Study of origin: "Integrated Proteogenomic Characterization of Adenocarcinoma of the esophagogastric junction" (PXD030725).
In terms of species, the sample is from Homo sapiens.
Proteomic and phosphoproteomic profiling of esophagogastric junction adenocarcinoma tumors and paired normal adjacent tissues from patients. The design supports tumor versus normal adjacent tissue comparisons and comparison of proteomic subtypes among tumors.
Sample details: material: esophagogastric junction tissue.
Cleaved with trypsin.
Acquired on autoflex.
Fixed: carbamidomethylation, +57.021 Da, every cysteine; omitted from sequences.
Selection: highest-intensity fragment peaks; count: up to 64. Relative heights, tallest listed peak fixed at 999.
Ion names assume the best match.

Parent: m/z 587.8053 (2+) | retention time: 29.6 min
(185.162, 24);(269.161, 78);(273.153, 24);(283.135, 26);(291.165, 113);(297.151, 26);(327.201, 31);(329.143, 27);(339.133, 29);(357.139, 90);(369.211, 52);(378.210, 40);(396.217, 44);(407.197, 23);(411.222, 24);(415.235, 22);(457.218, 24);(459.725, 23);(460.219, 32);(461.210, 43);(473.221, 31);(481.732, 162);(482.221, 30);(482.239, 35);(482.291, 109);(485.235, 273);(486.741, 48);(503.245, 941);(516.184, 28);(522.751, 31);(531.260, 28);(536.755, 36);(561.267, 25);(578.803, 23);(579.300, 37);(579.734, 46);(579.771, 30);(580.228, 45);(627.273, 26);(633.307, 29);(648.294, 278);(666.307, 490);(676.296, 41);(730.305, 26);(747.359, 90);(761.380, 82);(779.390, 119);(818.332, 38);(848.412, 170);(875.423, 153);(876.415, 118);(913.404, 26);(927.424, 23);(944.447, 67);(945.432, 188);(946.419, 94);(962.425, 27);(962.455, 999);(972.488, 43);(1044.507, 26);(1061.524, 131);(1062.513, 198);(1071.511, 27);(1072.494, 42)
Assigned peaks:
  561.267 y5
  648.294 y6
  848.412 y8
  962.455 y9
  481.732 y9^2+
  327.201 b3
  761.380 b7
  944.447 y9-H2O
  945.432 y9-NH3
  473.221 y9-NH3^2+
  185.162 a2
  578.803 prec-H2O^2+
Peptide: VINSLSM[+15.9949]GIN[-17.0265]K, probability 55%
Measured neutral mass: 1173.596 Da